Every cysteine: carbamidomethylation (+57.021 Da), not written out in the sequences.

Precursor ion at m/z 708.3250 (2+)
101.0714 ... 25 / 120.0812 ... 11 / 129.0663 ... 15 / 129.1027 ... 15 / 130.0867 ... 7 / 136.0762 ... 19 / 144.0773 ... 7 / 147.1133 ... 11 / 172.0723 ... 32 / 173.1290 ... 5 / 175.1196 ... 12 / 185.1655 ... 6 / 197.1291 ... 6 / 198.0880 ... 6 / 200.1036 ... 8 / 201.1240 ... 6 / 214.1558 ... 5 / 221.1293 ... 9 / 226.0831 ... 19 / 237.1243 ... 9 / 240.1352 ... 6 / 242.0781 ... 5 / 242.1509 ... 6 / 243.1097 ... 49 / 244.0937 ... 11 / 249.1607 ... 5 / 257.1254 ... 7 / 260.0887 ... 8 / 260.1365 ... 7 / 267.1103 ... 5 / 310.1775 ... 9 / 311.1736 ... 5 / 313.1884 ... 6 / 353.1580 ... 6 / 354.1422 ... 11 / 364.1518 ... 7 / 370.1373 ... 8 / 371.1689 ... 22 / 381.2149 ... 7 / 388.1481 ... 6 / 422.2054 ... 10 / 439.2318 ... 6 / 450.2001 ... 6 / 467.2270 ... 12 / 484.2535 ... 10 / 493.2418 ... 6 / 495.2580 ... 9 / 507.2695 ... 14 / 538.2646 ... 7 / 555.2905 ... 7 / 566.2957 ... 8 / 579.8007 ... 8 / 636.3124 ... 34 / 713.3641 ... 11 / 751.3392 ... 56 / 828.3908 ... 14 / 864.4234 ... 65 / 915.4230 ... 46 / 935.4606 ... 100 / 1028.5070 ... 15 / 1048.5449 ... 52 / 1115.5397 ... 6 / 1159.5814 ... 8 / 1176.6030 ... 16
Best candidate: GADGSLSDFANAYK (99%)
Calculated mass: 1414.6365 Da | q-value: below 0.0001 | Observed mass: 1414.635 Da | Residues the ladder does not order: G1-A2
Peak identities: a2 at 101.0714; imm(F) at 120.0812; b2 at 129.0663; y1-18 at 129.1027; y1-17 at 130.0867; imm(Y) at 136.0762; y1 at 147.1133; b3-18 at 226.0831; internal DGS-18 at 242.0781; b3 at 244.0937; internal ANA at 257.1254; internal DGS at 260.0887; y2 at 310.1775; b5-18 at 370.1373; y3 at 381.2149; b5 at 388.1481; y4 at 495.2580; y5 at 566.2957; y6 at 713.3641; y7 at 828.3908; y8 at 915.4230; y9 at 1028.5070; y10 at 1115.5397

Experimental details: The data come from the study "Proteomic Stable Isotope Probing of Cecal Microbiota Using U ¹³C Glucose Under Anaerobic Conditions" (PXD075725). Digestion of the proteins employed trypsin. Fragmentation by HCD; spectra measured on Orbitrap Fusion Lumos.